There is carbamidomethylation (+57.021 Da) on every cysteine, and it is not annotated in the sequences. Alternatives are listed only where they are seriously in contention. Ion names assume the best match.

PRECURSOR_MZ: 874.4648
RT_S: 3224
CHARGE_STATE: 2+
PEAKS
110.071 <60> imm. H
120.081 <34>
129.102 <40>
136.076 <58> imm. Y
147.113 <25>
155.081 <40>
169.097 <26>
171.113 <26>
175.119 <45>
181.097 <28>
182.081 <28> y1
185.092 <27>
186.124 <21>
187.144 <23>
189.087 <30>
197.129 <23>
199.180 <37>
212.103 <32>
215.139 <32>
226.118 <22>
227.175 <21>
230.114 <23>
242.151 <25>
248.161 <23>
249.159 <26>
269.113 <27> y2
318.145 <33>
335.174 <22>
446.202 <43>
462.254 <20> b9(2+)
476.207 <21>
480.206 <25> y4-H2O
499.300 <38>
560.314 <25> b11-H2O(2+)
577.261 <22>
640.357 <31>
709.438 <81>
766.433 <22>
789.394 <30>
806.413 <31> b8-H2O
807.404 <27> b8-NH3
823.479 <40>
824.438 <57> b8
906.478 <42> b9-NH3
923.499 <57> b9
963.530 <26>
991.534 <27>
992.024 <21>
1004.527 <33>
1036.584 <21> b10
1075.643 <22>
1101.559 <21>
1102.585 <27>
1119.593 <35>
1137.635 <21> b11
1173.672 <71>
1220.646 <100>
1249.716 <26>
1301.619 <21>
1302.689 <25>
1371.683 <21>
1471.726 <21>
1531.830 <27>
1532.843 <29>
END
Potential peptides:
#1 QHTSLGSLVLTIQTSY - highly likely
Error: -0.1 ppm; Cleavages seen: 6 of 15; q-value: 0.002; Protein: Alpha-2-macroglobulin like 1 (A2ML1, F1MB32); Neutral mass: 1746.915 Da; Peptide ends: one end was not made by the enzyme; Order not shown by the fragments: Q1-L8, I12-T14

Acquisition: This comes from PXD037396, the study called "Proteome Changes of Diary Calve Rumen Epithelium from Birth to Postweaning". The sample was taken from Bos taurus. Protease for the digest: trypsin. The measurements used Q Exactive HF as the mass spectrometer and HCD for fragmentation.